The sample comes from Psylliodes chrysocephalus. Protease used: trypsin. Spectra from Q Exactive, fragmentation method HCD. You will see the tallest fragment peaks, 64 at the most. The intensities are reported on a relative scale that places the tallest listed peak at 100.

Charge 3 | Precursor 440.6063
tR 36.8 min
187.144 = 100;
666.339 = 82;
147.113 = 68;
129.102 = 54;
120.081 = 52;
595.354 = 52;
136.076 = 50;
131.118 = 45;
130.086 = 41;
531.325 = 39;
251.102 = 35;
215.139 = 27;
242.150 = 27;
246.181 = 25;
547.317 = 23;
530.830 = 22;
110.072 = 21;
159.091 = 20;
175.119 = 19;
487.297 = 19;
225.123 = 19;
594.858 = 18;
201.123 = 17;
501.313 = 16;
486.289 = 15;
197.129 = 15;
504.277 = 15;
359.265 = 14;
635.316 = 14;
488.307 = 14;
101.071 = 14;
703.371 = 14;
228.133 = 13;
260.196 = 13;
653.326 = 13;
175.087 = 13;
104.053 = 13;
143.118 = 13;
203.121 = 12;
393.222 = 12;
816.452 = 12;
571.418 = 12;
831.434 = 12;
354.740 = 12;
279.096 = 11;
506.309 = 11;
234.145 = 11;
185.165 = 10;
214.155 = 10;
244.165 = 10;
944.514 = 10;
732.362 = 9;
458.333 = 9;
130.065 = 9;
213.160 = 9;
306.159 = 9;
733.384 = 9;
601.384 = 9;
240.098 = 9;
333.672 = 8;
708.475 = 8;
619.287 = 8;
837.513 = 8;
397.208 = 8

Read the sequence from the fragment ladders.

The precursor's neutral mass is 1318.797 Da, given m/z 440.6063 and charge 3+.

Stepping through the y ions from the C-terminus, beginning from water plus a proton (19.018):
y1 147.113: +128.095 = K
y2 246.181: +99.068 = V
y3 359.265: +113.084 = L/I
y4 458.333: +99.068 = V
y5 571.418: +113.085 = L/I
y6 708.475: +137.057 = H
y7 837.513: +129.038 = E
Intact peptide (MH+) less the final y ion: 482.29 = residues left unassigned

Combined: {482.29}EHLVLVK. These steps give only the mass of each gap. L = Leu or Ile.

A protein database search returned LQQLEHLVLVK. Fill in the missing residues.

Gap 482.29 -> LQQL (482.285)
Whole peptide: calculated 1318.797 Da, measured 1318.797.

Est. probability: 0.99
Marked peaks:
147.113	y1 +K
246.181	y2 +V
359.265	y3 +L
458.333	y4 +V
571.418	y5 +L
708.475	y6 +H
354.740	y6++
837.513	y7 +E
242.150	b2 +LQ
129.102	y1-H2O
130.086	y1-NH3
530.830	y9-H2O++
531.325	y9-NH3++
594.858	y10-H2O++
595.354	y10-NH3++
225.123	b2-NH3
732.362	b6-NH3
944.514	b8-NH3
214.155	a2
101.071	Imm-Q
110.072	Imm-H